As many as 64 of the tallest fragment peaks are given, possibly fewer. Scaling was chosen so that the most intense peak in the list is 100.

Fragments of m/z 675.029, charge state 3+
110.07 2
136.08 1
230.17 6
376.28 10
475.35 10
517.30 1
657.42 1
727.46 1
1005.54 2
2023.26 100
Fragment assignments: 727.46 b5; 1005.54 b7; 136.08 imm. Y; 230.17 tag ion
Best hit: (tmt)-LGLVDYDVVEMSNLAR, weak

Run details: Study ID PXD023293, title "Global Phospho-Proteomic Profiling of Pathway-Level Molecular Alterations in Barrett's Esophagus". Sample origin: Homo sapiens. Experimental condition: material: esophageal biopsy; multiplexed: Barrett's esophagus, paired adjacent normal and non-Barrett's control biopsies. The peptides result from digestion with trypsin. Instrument of acquisition: Q Exactive HF-X. The peak lists were processed by MaxQuant, which moves fragments of known charge to their 1+ m/z.